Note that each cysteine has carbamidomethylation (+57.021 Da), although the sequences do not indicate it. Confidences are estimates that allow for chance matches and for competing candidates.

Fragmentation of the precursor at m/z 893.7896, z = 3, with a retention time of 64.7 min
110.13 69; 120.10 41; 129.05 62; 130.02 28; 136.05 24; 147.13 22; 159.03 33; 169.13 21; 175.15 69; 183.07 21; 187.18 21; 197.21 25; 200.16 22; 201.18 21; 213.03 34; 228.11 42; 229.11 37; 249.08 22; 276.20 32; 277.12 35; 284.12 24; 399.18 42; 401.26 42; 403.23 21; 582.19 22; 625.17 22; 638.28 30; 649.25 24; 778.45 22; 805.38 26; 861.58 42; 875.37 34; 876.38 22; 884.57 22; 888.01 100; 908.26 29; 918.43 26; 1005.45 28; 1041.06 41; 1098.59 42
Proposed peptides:
1. QAFHDASFMLRPAHQQQVADILR 90%
Modified residues: none
Precursor error: -1.1 ppm
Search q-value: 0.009
Observed mass: 2678.347 Da
Order not fixed by the main ion series: Q1-A2, S7-H14, Q15-D20
Peak assignments: 888.01 parent-H2O^3 | 110.13 immonium H | 175.15 y1 | 1098.59 y19^2 | 401.26 y3 | 1041.06 y18^2 | 120.10 immonium F | 1005.45 y17^2 | 805.38 b14^2 | 778.45 y20^3 | 200.16 b2 | 582.19 b5-NH3 | 183.07 b2-NH3

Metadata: The sample originates from Salmonella phage SPN3US. Recorded for this sample: material: cells; medium: M9CA medium with glucose. Proteins were digested with trypsin. Instrument = Orbitrap Fusion Lumos. Expect fragment mass errors of up to 0.5 m/z.